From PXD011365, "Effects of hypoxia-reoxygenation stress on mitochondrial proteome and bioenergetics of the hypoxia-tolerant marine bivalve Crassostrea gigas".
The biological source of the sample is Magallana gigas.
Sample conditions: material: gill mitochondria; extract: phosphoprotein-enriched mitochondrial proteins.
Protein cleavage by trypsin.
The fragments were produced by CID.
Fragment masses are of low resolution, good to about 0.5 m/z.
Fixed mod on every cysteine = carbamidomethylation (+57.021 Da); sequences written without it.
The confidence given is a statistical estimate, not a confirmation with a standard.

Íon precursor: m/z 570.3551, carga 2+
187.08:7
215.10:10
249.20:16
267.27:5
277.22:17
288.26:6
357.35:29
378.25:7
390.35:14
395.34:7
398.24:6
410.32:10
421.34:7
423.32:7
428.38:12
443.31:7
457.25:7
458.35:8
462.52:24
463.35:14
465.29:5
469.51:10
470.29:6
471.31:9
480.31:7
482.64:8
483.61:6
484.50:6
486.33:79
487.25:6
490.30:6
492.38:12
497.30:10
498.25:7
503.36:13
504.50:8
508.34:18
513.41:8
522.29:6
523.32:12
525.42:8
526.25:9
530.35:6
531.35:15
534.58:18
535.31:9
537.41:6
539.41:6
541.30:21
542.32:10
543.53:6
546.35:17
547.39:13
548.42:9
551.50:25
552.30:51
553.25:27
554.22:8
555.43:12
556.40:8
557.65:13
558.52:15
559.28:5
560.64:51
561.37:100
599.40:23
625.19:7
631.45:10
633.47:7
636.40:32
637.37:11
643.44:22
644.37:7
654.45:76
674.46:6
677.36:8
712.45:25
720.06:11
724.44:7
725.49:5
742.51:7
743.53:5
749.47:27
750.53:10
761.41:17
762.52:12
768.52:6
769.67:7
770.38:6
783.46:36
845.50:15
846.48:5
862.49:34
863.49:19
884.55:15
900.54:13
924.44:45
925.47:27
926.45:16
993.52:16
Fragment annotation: 486.33 -> y4+, 599.40 -> y5+, 712.45 -> y6+, 884.55 -> y8+, 492.38 -> y9++, 428.38 -> b5+, 541.30 -> b6+, 654.45 -> b7+, 410.32 -> b5-H2O+, 523.32 -> b6-H2O+, 636.40 -> b7-H2O+, 862.49 -> b9-H2O+, 513.41 -> a6+, 357.35 -> y3+ or b4+, 783.46 -> y7+ or b8+, 561.37 -> prec-H2O++, 487.25 -> y4+ iso1, 542.32 -> b6+ iso1, 637.37 -> b7-H2O+ iso1, 863.49 -> b9-H2O+ iso1
Proposed sequence: GVVTALLEPLK
Assignment confidence: 0.99
Modifications: none; Theoretical neutral mass: 1138.6962 Da; Error: -0.4 ppm; Backbone bonds with an ion: 5 of 10; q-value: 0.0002